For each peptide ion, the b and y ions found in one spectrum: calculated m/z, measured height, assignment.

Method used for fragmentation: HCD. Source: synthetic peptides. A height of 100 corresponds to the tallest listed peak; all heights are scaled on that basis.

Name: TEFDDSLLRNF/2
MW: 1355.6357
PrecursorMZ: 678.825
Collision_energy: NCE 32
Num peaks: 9
166.086 32 y1
231.098 97 b2
436.230 30 y3
549.314 36 y4
662.398 22 y5
749.430 60 y6
864.457 56 y7
979.484 82 y8
1126.553 100 y9

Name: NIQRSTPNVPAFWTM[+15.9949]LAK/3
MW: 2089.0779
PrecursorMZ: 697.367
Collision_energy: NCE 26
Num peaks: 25
147.113 6 y1
218.150 1 y2
228.134 7 b2
399.217 4 b7^2
456.238 27 b8^2
456.736 14 y7^2
478.269 3 y4
505.773 33 b9^2
540.781 100 y9^2
554.299 6 b10^2
579.317 9 y5
590.315 5 y10^2
695.863 4 y12^2
700.374 24 b6
756.391 1 b13^2
765.396 18 y6
911.469 39 b8
912.465 34 y7
931.983 8 y16^2
972.493 1 b17^2
983.502 18 y8
1010.538 63 b9
1080.555 78 y9
1178.628 2 b11
1179.623 1 y10

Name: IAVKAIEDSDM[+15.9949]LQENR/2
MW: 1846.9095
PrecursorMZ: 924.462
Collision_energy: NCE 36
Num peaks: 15
175.119 12 y1
185.128 100 b2
284.197 11 b3
289.162 26 y2
412.292 11 b4
418.204 10 y3
483.329 58 b5
546.263 13 y4
782.867 11 y13^2
806.383 12 y6
1008.441 28 y8
1123.468 11 y9
1252.511 22 y10
1365.595 22 y11
1436.632 8 y12

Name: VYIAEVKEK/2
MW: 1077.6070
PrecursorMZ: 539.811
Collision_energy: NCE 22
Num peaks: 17
147.113 4 y1
263.139 81 b2
276.155 4 y2
376.223 15 b3
404.250 3 y3
408.745 29 y7^2
447.260 5 b4
490.277 31 y8^2
503.319 9 y4
576.303 3 b5
632.361 16 y5
675.371 4 b6
703.398 60 y6
803.466 1 b7
816.483 100 y7
932.509 6 b8
979.546 10 y8

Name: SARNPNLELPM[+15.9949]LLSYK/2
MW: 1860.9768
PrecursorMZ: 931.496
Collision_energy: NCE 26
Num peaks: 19
147.113 9 y1
310.176 26 y2
315.178 15 b3
397.208 39 y3
429.220 18 b4
510.292 15 y4
620.311 8 b11^2
623.376 8 y5
676.853 22 b12^2
733.395 7 b13^2
753.400 8 b7
776.911 14 b14^2
867.464 57 y7
882.443 34 b8
980.549 15 y8
995.527 100 b9
1239.615 7 b11
1352.699 7 b12
1465.783 21 b13

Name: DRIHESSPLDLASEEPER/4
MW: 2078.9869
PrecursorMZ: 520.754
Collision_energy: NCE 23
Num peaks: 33
175.119 3 y1
201.111 4 y3^2
261.643 1 b4^2
304.162 1 y2
326.164 2 b5^2
330.153 1 y5^2
369.680 1 b6^2
373.669 9 y6^2
384.188 3 b10^3
401.214 28 y3
409.188 3 y7^2
413.196 3 b7^2
421.882 2 b11^3
445.561 3 b12^3
461.723 1 b8^2
465.730 1 y8^2
474.572 4 b13^3
518.265 5 b9^2
522.278 1 b4
530.257 20 y4
575.778 100 b10^2
632.320 47 b11^2
651.321 1 b5
659.299 14 y5
667.839 22 b12^2
711.355 5 b13^2
738.353 1 b6
746.332 36 y6
775.876 4 b14^2
817.369 7 y7
825.385 2 b7
840.397 1 b15^2
1150.549 2 b10

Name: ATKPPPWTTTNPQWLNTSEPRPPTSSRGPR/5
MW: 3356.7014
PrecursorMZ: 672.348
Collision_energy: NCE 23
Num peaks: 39
173.092 3 b2
272.172 1 y2
296.676 1 b6^2
301.187 5 b3
389.716 2 b7^2
398.240 1 b4
403.227 5 y11^3
440.240 3 b8^2
446.241 2 y12^3
475.252 1 y13^3
477.759 1 y9^2
490.764 1 b9^2
508.934 2 y14^3
541.287 2 b10^2
546.948 10 y15^3
584.643 18 y16^3
592.345 1 b6
598.309 4 b11^2
604.336 6 y11^2
646.670 34 y17^3
689.356 10 y18^3
710.865 1 b13^2
712.374 3 y13^2
721.707 100 y19^3
759.721 19 y20^3
762.898 2 y14^2
778.425 4 b7
793.404 8 y21^3
803.904 2 b14^2
819.919 3 y15^2
827.086 4 y22^3
834.424 2 b22^3
860.769 2 y23^3
876.461 2 y16^2
879.472 3 b8
969.501 3 y17^2
980.520 2 b9
1081.568 2 b10
1195.611 7 b11

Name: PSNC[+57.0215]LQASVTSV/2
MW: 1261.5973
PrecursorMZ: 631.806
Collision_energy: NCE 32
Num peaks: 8
118.086 10 y1
205.118 100 y2
306.166 17 y3
459.166 32 b4
572.250 43 b5
700.308 55 b6
771.345 44 b7
858.377 18 b8

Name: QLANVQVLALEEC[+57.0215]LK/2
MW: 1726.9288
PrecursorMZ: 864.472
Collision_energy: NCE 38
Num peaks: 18
147.113 30 y1
242.150 74 b2
260.197 29 y2
313.187 65 b3
420.228 100 y3
427.230 13 b4
526.298 13 b5
549.270 78 y4
654.357 4 b6
678.313 65 y5
791.397 64 y6
862.434 81 y7
975.518 75 y8
1074.586 44 y9
1202.645 27 y10
1301.713 9 y11
1415.756 8 y12
1486.793 9 y13

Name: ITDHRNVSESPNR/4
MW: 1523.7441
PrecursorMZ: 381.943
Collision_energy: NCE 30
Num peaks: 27
175.119 21 y1
193.611 32 y3^2
215.139 6 b2
237.127 4 y4^2
246.461 1 b6^3
279.484 1 b7^3
289.162 34 y2
308.495 1 b8^3
330.166 2 b3
369.188 24 b6^2
386.215 100 y3
399.202 1 y10^3
418.722 16 b7^2
462.238 22 b8^2
471.227 2 y12^3
473.247 18 y4
526.760 14 b9^2
529.771 1 y9^2
570.276 3 b10^2
598.300 3 y10^2
602.289 5 y5
623.326 2 b5
689.321 3 y6
706.337 1 y12^2
737.369 2 b6
836.437 2 b7
923.469 1 b8